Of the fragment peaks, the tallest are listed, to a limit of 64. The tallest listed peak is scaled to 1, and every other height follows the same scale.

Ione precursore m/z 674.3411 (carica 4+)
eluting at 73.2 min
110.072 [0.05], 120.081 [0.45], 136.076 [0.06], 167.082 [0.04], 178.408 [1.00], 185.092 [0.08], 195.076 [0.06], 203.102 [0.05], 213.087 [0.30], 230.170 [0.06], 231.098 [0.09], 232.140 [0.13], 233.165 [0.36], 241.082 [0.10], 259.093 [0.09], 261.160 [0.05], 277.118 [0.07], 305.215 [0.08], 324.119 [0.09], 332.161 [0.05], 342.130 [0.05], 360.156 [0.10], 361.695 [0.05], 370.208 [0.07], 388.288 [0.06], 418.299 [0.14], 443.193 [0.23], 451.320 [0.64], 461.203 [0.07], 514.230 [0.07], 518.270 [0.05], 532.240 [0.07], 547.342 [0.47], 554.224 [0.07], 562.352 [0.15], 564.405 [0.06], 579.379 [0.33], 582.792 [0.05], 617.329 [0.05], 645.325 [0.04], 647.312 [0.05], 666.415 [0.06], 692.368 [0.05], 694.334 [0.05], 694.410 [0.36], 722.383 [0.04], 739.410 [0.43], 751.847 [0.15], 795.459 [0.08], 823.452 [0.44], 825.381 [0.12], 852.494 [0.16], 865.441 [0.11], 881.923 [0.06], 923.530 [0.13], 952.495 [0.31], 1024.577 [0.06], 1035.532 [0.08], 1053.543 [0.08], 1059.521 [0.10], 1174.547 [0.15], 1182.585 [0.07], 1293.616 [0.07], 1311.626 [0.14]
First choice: [TMTpro]-LEFEETEEPDFTALC[Carbamidomethyl]QK[TMTpro] [very high]
Theoretical neutral mass: 2693.3391 Da
Error: -1.4 ppm
Share of listed intensity explained: 65%
Backbone bonds with an ion: 14 of 16
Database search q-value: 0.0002
Taxon: Homo sapiens
Stretches of unproven order: P9-F11
Peak labels: 120.081 [imm(F)] | 185.092 [PD-CO internal] | 203.102 [ET-CO internal] | 213.087 [PD internal] | 231.098 [ET internal] | 241.082 [EE-H2O internal] | 259.093 [EE internal] | 277.118 [EF internal] | 305.215 [tag ion] | 324.119 [EPD-H2O internal] | 342.130 [EPD internal] | 360.156 [PDF internal] | 361.695 [y3-NH3^2] | 370.208 [y3^2] | 418.299 [b1] | 451.320 [y1] | 461.203 [PDFT internal] | 532.240 [PDFTA internal] | 547.342 [b2] | 562.352 [y2-NH3] | 579.379 [y2] | 645.325 [PDFTAL internal] | 666.415 [a3] | 692.368 [y9^2] | 694.410 [b3] | 722.383 [y3-NH3] | 739.410 [y3] | 795.459 [a4] | 823.452 [b4] | 852.494 [y4] | 923.530 [y5] | 952.495 [b5] | 1024.577 [y6] | 1035.532 [b6-H2O] | 1053.543 [b6] | 1182.585 [b7] | 1293.616 [b8-H2O] | 1311.626 [b8]

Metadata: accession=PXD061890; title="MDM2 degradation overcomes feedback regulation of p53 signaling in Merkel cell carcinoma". Sampled organism(s): Homo sapiens. Digestion of the proteins employed trypsin. These are HCD spectra acquired on Orbitrap Fusion Lumos.